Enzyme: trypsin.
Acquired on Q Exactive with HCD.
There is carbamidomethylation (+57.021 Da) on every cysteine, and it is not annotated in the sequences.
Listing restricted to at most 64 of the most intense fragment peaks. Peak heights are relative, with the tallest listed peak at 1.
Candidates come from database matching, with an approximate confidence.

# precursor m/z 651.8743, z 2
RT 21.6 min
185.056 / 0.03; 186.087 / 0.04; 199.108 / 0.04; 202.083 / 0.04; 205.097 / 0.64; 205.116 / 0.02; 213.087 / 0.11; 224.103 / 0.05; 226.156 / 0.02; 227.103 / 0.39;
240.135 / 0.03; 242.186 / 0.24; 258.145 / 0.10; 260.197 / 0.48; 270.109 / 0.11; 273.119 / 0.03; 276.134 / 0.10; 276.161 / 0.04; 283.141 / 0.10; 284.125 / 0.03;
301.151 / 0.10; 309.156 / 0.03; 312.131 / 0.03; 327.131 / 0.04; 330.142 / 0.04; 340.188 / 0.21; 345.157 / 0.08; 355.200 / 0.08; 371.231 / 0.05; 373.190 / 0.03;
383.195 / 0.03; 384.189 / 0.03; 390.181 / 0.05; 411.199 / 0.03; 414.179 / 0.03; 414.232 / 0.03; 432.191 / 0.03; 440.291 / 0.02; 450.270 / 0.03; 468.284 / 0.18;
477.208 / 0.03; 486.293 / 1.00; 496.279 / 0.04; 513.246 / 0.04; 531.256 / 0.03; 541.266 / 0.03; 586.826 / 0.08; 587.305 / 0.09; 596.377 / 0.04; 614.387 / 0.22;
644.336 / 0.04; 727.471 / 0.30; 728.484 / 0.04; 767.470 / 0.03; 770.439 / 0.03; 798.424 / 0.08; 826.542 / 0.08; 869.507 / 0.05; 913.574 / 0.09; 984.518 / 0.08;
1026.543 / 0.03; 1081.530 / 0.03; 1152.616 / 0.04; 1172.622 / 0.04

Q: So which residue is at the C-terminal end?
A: K = lysine.

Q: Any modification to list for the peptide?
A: No modification to report.

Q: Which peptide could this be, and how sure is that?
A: FGANSVLKPEIK
Probability correct: 99%

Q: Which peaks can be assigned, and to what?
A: 186.087: int(AN), 199.108: int(PE-CO), 202.083: int(NS), 205.097: b2, 226.156: int(KP), 227.103: int(PE), 242.186: y2-H2O, 260.197: y2, 273.119: int(ANS), 276.134: b3, 283.141: int(NSV-H2O), 301.151: int(NSV), 330.142: int(GANS), 340.188: int(PEI), 355.200: int(KPE), 371.231: y3-H2O, 390.181: b4, 468.284: y4-H2O, 477.208: b5, 486.293: y4, 596.377: y5-H2O, 614.387: y5, 727.471: y6, 826.542: y7, 913.574: y8

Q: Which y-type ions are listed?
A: y2, y4, y5, y6, y7 and y8.

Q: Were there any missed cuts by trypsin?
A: No missed cleavages.

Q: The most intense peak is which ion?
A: The peak at m/z 486.293 is the ion y4, which here means the last 4 residues (PEIK), charge 1+.